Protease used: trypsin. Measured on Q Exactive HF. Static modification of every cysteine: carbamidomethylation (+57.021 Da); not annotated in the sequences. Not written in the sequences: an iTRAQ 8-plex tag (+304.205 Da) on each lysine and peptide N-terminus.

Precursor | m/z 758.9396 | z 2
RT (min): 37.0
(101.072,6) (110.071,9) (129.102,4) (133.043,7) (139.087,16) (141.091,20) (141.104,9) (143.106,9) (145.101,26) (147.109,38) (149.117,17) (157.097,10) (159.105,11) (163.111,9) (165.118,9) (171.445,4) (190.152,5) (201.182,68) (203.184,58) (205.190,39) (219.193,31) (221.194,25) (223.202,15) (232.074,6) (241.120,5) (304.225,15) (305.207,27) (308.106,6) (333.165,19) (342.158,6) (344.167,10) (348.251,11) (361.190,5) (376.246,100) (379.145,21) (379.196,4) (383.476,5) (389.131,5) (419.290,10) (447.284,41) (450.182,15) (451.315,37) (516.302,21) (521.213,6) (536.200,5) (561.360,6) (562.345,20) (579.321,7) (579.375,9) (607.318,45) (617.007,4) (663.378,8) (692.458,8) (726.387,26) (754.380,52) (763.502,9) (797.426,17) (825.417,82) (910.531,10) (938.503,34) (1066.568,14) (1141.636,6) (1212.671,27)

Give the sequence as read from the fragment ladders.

Precursor m/z 758.9396 at 2+ works out to 1515.865 Da neutral mass.

y series, read from the C-terminus, starting from water plus a proton (19.018):
y1 451.315: +432.297 = K(+304.21)
y2 579.375: +128.060 = Q
y3 692.458: +113.083 = L/I
y4 763.502: +71.044 = A
y? 1141.636: +378.134 = a gap of unknown composition
End of the y ladder to MH+: 375.24 = A with the terminal +304.21

The b ladder begins at 1.007 (a proton) and is read from the N-terminus:
b1 376.246: +375.239 = A with the terminal +304.21
b2 447.284: +71.038 = A
b3 607.318: +160.034 = C(+57.02)
b4 754.380: +147.062 = F
b5 825.417: +71.037 = A
b6 938.503: +113.086 = L/I
b7 1066.568: +128.065 = Q
Delta (MH+ - H2O - last b): 432.29 = K(+304.21)

The matched peptide reads AACFAIQK and has a calculated mass of 1515.869 Da. Note that the steps do not separate L from I.

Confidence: 99%
What each peak is:
101.07	imm. Q
133.04	imm. C(cam)
232.07	int(AC)
308.11	int(CF)
348.25	a1+
376.25	b1+
419.29	a2+
447.28	b2+
450.18	int(ACFA)
451.32	y1+
561.36	y2-H2O+
562.35	y2-NH3+
579.32	a3+
579.38	y2+
607.32	b3+
692.46	y3+
726.39	a4+
754.38	b4+
763.50	y4+
797.43	a5+
825.42	b5+
938.50	b6+
1066.57	b7+
1141.64	y7+